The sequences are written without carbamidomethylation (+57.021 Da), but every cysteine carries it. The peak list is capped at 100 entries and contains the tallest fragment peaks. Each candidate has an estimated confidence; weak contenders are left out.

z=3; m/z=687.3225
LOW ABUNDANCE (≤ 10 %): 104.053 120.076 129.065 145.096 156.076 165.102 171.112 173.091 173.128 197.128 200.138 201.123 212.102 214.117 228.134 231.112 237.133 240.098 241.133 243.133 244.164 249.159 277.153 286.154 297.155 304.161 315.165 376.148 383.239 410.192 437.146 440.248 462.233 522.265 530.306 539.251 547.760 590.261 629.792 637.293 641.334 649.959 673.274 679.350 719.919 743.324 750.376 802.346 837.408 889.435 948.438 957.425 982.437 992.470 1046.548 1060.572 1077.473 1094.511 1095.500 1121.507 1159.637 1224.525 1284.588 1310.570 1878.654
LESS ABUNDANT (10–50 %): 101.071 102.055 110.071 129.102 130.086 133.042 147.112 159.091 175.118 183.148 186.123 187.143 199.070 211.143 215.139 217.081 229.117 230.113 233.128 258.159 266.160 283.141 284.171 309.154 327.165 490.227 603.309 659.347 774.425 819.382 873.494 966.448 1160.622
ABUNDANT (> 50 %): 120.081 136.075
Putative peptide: LPTQYFSEQFCEFVHK (99%)
Modifications: only the fixed ones
Formula: C96H134N22O27S
Theoretical neutral mass: 2058.9509 Da
Intensity explained: 59%
Backbone bonds with an ion: 13 of 15
Protein match: mitogen-activated protein kinase kinase (LOC116294634, A0A6P8HZU5)
Observed mass: 2058.946 Da
Residues whose order the peaks leave open: L1-P2, T3-Q4
Labelled peaks: immonium Q (101.071), immonium E (102.055), immonium H (110.071), immonium F (120.081), y1-H2O+ (129.102), y1-NH3+ (130.086), immonium C(cam) (133.042), immonium Y (136.075), y1+ (147.112), a2+ (183.148), int. SE-H2O (199.070), b2+ (211.143), int. TQ-H2O (212.102), int. SE (217.081), int. TQ (230.113), int. VH (237.133), y2-H2O+ (266.160), y2+ (284.171), int. PTQ-H2O (309.154), int. PTQ (327.165), y3+ (383.239), y6++ (410.192), int. FCE (437.146), b4+ (440.248), int. PTQY (490.227), y4+ (530.306), y8++ (547.760), b5+ (603.309), int. PTQYF (637.293), y5-H2O+ (641.334), y5+ (659.347), b6+ (750.376), y6-NH3+ (802.346), y6+ (819.382), b7+ (837.408), b8-H2O+ (948.438), b15++ (957.425), b8+ (966.448), b9-NH3+ (1077.473), b9+ (1094.511), y10+ (1310.570)

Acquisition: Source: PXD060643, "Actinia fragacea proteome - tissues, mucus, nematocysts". Sample from Actinia fragacea. Sample conditions: material: nematocysts; extract: SDT buffer protein extract, trypsin digest. Protease used: trypsin. Data acquired on Q Exactive HF.